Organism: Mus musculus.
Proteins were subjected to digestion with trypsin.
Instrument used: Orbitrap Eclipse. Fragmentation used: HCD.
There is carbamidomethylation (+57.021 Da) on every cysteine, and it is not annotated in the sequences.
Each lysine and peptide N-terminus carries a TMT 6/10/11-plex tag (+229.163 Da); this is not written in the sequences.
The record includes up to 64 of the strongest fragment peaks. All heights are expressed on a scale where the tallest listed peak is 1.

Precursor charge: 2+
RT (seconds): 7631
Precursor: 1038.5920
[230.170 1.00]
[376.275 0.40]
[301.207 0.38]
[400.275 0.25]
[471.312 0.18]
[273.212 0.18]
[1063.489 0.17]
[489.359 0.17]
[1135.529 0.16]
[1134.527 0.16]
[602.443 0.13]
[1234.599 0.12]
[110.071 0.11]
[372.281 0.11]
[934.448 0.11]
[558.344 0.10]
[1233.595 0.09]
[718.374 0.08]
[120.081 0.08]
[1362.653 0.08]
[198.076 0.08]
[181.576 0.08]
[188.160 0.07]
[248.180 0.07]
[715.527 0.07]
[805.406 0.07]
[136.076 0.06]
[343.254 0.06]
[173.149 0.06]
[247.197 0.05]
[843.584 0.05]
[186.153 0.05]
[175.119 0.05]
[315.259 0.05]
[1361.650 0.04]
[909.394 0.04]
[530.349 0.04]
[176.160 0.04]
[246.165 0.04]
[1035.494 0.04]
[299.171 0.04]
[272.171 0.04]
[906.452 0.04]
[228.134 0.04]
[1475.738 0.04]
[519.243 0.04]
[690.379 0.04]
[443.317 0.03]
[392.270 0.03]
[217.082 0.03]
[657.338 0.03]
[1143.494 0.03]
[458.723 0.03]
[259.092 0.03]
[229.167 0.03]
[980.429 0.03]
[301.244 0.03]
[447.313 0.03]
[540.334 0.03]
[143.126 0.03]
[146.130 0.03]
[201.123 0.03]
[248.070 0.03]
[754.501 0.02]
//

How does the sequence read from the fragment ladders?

For the precursor at m/z 1038.5920 in charge state 2+, the neutral mass is 2075.169 Da.

Stepping through the y ions from the C-terminus, beginning from water plus a proton (19.018):
y1 376.275: +357.257 = K(+229.16)
y2 489.359: +113.084 = L/I
y3 602.443: +113.084 = L/I
y4 715.527: +113.084 = L/I
y5 843.584: +128.057 = Q
MH+ - last y ion: 1232.59 = an unread stretch

We read the b series from the N-terminus, starting from a proton (1.007):
b1 301.207: +300.200 = A with the terminal +229.16
b2 400.275: +99.068 = V
b3 471.312: +71.037 = A
b4 558.344: +87.032 = S
b5 718.374: +160.030 = C(+57.02)
b6 805.406: +87.032 = S
b7 934.448: +129.042 = E
b8 1063.489: +129.041 = E
b9 1134.527: +71.038 = A
b10 1233.595: +99.068 = V
b11 1361.650: +128.055 = Q

The sequence assigned to this spectrum is AVASCSEEAVQILLK, and its computed mass is 2075.170 Da. The steps do not tell L from I, so the letters chosen there are not shown by the ladders.

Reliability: 99%
Matched peaks:
intact tag	230.170
y1	376.275
b1	301.207
b2	400.275
b3	471.312
a1	273.212
b8	1063.489
y2	489.359
b9 M+1	1135.529
b9	1134.527
y3	602.443
b10 M+1	1234.599
a2	372.281
b7	934.448
b4	558.344
b10	1233.595
b5	718.374
y4	715.527
b6	805.406
y5	843.584
b11	1361.650
a4	530.349
a8	1035.494
internal AVQ	299.171
a7	906.452
internal VQ	228.134
a5	690.379
a3	443.317
internal SE	217.082
internal EE	259.092
b4-H2O	540.334
internal SC	248.070